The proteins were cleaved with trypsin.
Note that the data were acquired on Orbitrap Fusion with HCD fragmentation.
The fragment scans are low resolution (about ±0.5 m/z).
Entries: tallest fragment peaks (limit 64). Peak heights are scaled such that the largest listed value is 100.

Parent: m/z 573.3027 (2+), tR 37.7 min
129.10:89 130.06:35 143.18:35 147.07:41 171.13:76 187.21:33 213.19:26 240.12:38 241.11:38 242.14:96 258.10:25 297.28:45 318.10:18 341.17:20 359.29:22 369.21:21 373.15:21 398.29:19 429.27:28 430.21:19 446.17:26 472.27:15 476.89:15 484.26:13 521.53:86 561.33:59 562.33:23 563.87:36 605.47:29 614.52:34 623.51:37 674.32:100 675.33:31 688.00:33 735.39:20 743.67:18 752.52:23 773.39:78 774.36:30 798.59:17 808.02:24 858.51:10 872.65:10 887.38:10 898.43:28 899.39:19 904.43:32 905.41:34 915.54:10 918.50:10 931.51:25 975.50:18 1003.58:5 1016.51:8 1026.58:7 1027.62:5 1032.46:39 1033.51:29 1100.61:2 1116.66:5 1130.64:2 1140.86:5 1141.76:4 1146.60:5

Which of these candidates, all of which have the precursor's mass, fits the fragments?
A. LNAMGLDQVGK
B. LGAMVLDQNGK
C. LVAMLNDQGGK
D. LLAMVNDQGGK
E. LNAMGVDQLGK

It's B: LGAMVLDQNGK.

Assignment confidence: 0.99
Peaks accounted for: y(1)-H2O 129.10 | a(2) 143.18 | y(1) 147.07 | b(2) 171.13 | b(3) 242.14 | y(3) 318.10 | b(4) 373.15 | y(4)-NH3 429.27 | y(4) 446.17 | b(5) 472.27 | y(5) 561.33 | y(5) iso1 562.33 | y(6) 674.32 | y(6) iso1 675.33 | y(7) 773.39 | y(7) iso1 774.36 | y(8)-NH3 887.38 | y(8) 904.43 | y(9) 975.50 | y(10) 1032.46 | y(10) iso1 1033.51